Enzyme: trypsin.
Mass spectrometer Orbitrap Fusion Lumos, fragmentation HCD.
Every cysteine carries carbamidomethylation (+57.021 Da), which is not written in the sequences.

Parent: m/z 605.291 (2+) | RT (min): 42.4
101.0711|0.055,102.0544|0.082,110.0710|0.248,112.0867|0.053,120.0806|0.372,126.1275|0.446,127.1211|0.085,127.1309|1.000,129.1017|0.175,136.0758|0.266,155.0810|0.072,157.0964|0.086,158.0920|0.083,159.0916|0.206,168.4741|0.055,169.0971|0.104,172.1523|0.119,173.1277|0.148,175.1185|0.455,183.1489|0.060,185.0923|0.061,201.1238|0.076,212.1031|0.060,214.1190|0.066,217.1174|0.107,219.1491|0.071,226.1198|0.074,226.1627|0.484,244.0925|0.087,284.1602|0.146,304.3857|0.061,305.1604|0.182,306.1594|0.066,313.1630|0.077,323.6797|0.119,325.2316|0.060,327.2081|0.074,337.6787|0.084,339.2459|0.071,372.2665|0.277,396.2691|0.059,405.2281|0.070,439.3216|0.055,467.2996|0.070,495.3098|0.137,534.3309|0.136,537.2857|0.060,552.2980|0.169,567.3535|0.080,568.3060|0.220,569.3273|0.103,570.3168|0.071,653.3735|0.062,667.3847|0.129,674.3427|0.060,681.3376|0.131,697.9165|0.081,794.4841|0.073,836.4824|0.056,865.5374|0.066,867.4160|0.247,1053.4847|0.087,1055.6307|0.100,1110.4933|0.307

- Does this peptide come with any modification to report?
  No, there is none to report.

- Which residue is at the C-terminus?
  R (arginine).

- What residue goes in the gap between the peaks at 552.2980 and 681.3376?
  For a gap of 129.0396, the match is glutamate (E), with residue mass 129.0426.

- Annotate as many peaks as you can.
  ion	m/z
y1 +R	175.1185
y2 +M	306.1594
y3 +V	405.2281
y4 +F	552.2980
y5 +E	681.3376
y6 +W	867.4160
y8 +GE	1053.4847
y9 +G	1110.4933
b2 +VG	157.0964
b3 +G	214.1190
y1-NH3	158.0920
a2	129.1017
GGE internal	244.0925
immonium E	102.0544
immonium R-NH3	112.0867
immonium F	120.0806
immonium W	159.0916

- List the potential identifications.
  VGGEWEFVMR 99%

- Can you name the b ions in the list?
  b2 and b3.